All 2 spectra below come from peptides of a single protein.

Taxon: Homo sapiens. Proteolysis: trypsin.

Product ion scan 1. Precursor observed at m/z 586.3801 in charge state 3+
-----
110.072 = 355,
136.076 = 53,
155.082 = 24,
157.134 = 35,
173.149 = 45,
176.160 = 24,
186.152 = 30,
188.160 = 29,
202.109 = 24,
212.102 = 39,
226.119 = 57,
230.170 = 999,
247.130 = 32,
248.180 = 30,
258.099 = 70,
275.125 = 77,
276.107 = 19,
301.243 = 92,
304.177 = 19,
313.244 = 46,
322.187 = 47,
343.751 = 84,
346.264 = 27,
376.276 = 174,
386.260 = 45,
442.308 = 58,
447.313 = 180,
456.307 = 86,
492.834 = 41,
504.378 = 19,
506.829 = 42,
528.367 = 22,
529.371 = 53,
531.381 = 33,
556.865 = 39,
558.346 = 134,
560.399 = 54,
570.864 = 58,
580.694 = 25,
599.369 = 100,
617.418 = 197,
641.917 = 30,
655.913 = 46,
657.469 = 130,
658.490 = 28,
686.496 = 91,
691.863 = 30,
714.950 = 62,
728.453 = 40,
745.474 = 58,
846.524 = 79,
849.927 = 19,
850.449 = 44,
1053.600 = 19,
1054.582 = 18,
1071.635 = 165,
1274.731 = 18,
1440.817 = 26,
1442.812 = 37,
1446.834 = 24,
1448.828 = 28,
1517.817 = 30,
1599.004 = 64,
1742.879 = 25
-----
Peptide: (tmt)-VK(tmt)PQTQGLAK(tmt), 99%
Fragment assignments:
- cleaved tag, 230.170
- a1, 301.243
- b2 2+, 343.751
- y1, 376.276
- y2, 447.313
- b4 2+, 456.307
- b5 2+, 506.829
- y3, 560.399
- b6 2+, 570.864
- b7 2+, 599.369
- y4, 617.418
- b8 2+, 655.913
- b2, 686.496
- y9 2+, 714.950
- y5-NH3, 728.453
- y5, 745.474
- y6, 846.524
- y8, 1071.635

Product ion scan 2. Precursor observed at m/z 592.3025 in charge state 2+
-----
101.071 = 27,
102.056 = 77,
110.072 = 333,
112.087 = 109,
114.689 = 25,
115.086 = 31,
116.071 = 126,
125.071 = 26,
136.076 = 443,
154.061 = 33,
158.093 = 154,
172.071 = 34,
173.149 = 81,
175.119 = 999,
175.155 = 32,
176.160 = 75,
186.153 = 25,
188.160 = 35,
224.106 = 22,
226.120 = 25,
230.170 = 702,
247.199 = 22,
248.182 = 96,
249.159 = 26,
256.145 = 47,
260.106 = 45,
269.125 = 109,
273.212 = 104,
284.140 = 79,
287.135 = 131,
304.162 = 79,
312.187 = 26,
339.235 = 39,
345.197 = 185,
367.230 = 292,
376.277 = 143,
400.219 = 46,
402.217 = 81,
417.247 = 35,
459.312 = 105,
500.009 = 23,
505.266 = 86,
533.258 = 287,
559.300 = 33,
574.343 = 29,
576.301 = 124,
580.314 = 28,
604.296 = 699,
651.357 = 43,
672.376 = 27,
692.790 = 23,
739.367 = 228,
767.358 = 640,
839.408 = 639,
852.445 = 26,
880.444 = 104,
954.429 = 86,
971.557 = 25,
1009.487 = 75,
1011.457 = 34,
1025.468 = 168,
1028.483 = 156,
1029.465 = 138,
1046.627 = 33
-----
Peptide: (tmt)-DGMAYIER, 99%
Fragment assignments:
- imm. E, 102.056
- imm. R-NH3, 112.087
- imm. Y, 136.076
- y1-NH3, 158.093
- y1, 175.119
- cleaved tag, 230.170
- internal-GMA, 260.106
- y2-NH3, 287.135
- y2, 304.162
- b1, 345.197
- y3-NH3, 400.219
- b2, 402.217
- y3, 417.247
- a3, 505.266
- b3, 533.258
- a4, 576.301
- y4, 580.314
- b4, 604.296
- a5, 739.367
- b5, 767.358
- y7, 839.408
- a6, 852.445
- b6, 880.444
- b7, 1009.487

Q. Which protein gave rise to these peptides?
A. Tyrosine-protein kinase Yes (YES1, P07947).

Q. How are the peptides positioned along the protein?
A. VKPQTQGLAK (258-267), DGMAYIER (382-389).

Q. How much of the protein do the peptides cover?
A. Out of 543 residues, 18; that is 3%.